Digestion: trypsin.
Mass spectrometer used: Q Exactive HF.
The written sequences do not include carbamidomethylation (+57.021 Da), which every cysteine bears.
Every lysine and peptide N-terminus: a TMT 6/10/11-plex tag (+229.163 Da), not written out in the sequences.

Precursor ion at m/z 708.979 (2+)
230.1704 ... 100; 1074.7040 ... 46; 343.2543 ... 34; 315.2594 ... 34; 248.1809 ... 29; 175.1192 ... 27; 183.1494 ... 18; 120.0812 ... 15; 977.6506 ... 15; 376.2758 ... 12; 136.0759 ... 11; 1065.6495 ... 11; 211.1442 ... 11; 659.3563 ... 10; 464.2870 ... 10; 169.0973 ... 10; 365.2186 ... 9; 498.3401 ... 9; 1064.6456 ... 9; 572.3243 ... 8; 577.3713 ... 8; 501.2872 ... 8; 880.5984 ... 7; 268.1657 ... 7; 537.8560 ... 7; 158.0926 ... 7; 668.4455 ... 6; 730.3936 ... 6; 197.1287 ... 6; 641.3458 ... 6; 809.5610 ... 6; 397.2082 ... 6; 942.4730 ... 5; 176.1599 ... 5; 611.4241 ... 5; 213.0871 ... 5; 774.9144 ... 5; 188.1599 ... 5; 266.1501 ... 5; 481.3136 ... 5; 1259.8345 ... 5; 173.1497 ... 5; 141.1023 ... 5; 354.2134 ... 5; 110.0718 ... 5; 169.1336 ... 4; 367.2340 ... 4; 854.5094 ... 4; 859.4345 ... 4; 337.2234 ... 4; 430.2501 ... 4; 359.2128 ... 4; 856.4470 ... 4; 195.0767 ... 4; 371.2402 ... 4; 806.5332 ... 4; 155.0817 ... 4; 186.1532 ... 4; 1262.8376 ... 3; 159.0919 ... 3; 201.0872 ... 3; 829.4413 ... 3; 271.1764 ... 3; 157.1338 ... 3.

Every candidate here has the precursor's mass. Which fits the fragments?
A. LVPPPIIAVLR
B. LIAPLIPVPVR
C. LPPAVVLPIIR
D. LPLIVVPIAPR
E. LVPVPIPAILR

C
The matched b and y ions number 4 for A, 6 for B, 10 for C, 5 for D and 4 for E.

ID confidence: 99%
Fragment assignments: [(230.1704, "intact tag"), (1074.7040, "y10"), (343.2543, "b1"), (315.2594, "a1"), (175.1192, "y1"), (977.6506, "y9"), (464.2870, "int PPAVV"), (365.2186, "int PPAV"), (498.3401, "y4"), (577.3713, "int PPAVVL"), (880.5984, "y8"), (268.1657, "int PAV"), (537.8560, "y10(2+)"), (158.0926, "y1-NH3"), (809.5610, "y7"), (611.4241, "y5"), (266.1501, "int PPA"), (481.3136, "y4-NH3"), (367.2340, "int PAVV"), (806.5332, "b6"), (271.1764, "y2-NH3")]